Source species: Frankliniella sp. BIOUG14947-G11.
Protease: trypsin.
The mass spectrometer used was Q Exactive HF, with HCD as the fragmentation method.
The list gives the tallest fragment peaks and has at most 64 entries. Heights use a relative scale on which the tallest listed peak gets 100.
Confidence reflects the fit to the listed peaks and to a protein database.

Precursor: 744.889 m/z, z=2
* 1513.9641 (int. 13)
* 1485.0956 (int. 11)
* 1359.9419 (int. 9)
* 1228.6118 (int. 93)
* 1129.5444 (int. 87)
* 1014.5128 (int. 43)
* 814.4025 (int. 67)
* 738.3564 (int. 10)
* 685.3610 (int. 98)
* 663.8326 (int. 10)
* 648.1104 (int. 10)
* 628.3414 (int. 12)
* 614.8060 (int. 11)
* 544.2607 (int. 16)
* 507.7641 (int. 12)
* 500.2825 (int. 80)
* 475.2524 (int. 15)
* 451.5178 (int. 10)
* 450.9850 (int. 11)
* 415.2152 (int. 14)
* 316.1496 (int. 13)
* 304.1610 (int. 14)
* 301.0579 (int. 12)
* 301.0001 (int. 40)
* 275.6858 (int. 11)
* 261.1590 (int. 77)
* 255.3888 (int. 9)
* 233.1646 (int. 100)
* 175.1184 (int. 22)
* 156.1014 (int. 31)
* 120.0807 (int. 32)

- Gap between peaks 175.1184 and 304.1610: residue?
  Gap of 129.0426 observed, consistent with residue mass 129.0426 for glutamate (E).

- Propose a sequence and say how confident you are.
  {"FIVDK(+72.02)EGQPVER": 0.90}

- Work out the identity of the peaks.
  233.1646 a2; 685.3610 y6; 1228.6118 y10; 1129.5444 y9; 500.2825 y4; 261.1590 b2; 814.4025 y7; 1014.5128 y8; 120.0807 immonium F; 175.1184 y1; 544.2607 VDK(+72.02)E internal; 475.2524 b4; 304.1610 y2; 415.2152 VDK(+72.02) internal; 316.1496 DK(+72.02) internal; 628.3414 y5; 507.7641 y8^2; 614.8060 y10^2

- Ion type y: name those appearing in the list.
  y1, y2, y4, y5, y6, y7, y8, y9 and y10.

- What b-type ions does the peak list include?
  b2 and b4.

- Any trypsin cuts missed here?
  No missed cleavages.

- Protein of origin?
  Glutathione peroxidase (LOC113213090, A0A6J1T4F1, Frankliniella occidentalis), residues 172 to 183.